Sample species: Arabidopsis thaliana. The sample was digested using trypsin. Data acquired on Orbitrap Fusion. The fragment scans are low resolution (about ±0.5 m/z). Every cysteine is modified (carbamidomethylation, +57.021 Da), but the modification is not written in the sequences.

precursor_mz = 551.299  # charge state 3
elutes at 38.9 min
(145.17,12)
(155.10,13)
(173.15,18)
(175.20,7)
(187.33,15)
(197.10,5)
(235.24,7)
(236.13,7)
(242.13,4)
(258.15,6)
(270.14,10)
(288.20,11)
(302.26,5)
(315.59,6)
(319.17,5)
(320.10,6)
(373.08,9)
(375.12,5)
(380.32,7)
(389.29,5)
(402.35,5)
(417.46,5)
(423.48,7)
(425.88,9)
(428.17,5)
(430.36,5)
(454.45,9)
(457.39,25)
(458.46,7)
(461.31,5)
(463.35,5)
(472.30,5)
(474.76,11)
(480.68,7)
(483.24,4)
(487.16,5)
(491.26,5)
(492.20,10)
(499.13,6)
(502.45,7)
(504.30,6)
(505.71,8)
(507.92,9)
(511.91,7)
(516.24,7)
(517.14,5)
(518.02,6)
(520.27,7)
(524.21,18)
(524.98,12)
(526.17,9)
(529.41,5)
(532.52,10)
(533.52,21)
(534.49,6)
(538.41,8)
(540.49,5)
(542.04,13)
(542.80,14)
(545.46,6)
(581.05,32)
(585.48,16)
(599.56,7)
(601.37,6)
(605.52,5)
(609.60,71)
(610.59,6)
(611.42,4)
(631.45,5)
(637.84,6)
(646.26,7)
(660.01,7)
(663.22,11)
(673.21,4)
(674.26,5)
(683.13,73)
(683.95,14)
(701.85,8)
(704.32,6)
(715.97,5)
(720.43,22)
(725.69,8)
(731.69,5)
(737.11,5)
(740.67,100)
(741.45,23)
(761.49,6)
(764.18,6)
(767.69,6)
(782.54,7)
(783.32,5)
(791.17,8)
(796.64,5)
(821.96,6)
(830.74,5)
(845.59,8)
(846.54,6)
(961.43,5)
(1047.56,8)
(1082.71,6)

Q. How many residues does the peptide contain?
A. 15 residues long.

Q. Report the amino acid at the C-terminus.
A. Arginine, symbol R.

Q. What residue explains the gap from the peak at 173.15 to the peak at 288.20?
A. The spacing of 115.05 matches aspartate (D), whose residue mass is 115.03.

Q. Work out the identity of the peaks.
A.
175.20: y1
457.39: y4
585.48: y5
845.59: y7
423.48: y7²⁺
1047.56: y9
524.21: y9²⁺
581.05: y10²⁺
609.60: y11²⁺
683.13: y12²⁺
740.67: y13²⁺
791.17: y14²⁺
173.15: b2
288.20: b3
492.20: b5
155.10: b2-H2O
270.14: b3-H2O
145.17: a2
458.46: y4 13C

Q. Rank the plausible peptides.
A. ATDFGLSDFIKPGKR (almost certain, 99%)

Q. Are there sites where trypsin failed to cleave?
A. Missed cleavage count: 1; located after K14.